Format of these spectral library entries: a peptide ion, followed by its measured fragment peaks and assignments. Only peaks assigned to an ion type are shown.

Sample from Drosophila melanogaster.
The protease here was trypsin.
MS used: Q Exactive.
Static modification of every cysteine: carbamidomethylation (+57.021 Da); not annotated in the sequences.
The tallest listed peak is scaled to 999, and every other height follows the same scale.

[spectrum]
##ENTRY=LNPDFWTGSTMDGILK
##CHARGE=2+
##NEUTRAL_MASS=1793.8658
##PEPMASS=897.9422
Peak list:
120.081=112(F immonium)  129.102=70(y1-H2O)
130.087=46(y1-NH3)  147.113=104(y1)
159.092=63(W immonium)  185.092=75(internal PD-CO)
211.108=89(b2-NH3)  213.087=398(internal PD)
228.134=247(b2)  260.196=123(y2)
284.196=112(internal GIL)  360.155=460(internal PDF)
423.186=75(b4-NH3)  430.302=171(y4)
545.330=57(y5)  546.233=137(internal PDFW)
570.255=70(b5-NH3)  587.282=55(b5)
647.279=78(internal PDFWT)  777.411=67(y7)
864.446=78(y8)  921.470=673(y9)
1022.518=999(y10)  1208.601=724(y11)
1355.663=151(y12)  1549.738=282(y14-H2O)
1567.749=713(y14)
Estimated probability: 99%

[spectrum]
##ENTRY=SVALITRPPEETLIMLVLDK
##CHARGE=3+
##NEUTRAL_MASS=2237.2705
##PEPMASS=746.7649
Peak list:
129.102=80(y1-H2O)  147.112=93(y1)
157.133=99(internal AL-CO)  159.113=808(a2)
185.128=115(internal AL)  187.108=512(b2)
201.123=93(internal LD-CO)  213.159=52(internal LV)
229.118=81(internal LD)  258.145=486(b3)
262.140=134(y2)  284.197=121(internal VAL)
371.229=109(b4)  375.223=124(y3)
397.280=121(internal VALI)  587.374=55(y5)
718.418=104(y6)  827.459=72(y14++)
991.075=308(y17++)  1497.818=105(y13)
1754.976=999(y15)
Estimated probability: 99%

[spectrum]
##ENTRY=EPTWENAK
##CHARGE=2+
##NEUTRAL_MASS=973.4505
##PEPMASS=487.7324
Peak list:
102.055=88(a1)  129.102=301(y1-H2O)
130.086=118(y1-NH3)  147.112=245(y1)
159.092=437(W immonium)  199.108=75(a2)
200.138=34(y2-H2O)  209.092=455(b2-H2O)
218.150=196(y2)  260.139=218(internal TW-CO)
288.134=157(internal TW)  310.139=76(b3-H2O)
315.129=38(internal ENA)  315.165=90(y3-NH3)
315.648=43(y5-NH3++)  332.192=388(y3)
443.225=397(y4-H2O)  461.234=999(y4)
496.218=38(b4-H2O)  630.293=34(y5-NH3)
647.315=574(y5)  730.346=46(y6-H2O)
748.362=473(y6)
Estimated probability: 99%

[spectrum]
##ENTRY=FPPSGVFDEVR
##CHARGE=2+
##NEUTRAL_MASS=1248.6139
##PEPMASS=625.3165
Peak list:
120.081=194(F immonium)  175.119=58(y1)
185.091=15(internal PS)  217.133=229(a2)
245.128=100(b2)  274.187=79(y2)
403.229=45(y3)  665.320=14(y5)
821.409=68(y7)  908.443=140(y8)
988.474=29(y9-NH3)  1005.498=999(y9)
1102.550=530(y10)
Estimated probability: 99%